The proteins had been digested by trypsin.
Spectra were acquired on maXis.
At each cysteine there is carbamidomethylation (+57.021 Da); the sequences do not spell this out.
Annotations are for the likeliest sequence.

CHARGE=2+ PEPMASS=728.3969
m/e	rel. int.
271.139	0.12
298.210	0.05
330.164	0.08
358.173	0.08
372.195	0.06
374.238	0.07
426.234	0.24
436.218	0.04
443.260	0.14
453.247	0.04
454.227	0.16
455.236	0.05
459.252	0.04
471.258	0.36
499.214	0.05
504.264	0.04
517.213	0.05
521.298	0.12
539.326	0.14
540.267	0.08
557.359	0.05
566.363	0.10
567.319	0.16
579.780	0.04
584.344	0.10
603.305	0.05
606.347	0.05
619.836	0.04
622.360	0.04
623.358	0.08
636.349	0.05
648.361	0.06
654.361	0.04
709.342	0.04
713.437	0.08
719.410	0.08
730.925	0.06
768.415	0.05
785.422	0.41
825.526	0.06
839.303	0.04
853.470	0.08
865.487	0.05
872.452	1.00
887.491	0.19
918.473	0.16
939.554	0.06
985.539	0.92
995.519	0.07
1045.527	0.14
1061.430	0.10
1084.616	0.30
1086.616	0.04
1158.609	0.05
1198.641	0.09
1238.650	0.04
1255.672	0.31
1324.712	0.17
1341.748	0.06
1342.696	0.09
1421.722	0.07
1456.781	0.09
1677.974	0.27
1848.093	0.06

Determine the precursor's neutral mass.
That works out to 1454.779 Da: (m/z − 1.00728) × 2.

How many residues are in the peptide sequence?
13 amino acid residues.

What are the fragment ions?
{"internal-GNV": 271.139, "internal-SGNV": 358.173, "b_4": 372.195, "y_3": 374.238, "a_5": 443.260, "b_5-H2O": 453.247, "b_5-NH3": 454.227, "b_5": 471.258, "b_6-NH3": 567.319, "b_6": 584.344, "y_11-NH3++": 619.836, "y_5": 622.360, "y_6": 785.422, "y_7": 872.452, "b_9-NH3": 918.473, "y_8": 985.539, "y_9": 1084.616, "y_10": 1198.641, "y_11-NH3": 1238.650, "y_11": 1255.672, "y_12-H2O": 1324.712, "y_12": 1342.696}

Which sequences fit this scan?
LSGNVLSYTFQVK
Probability: 99%
Other possibilities: none

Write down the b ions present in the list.
b4, b5 and b6.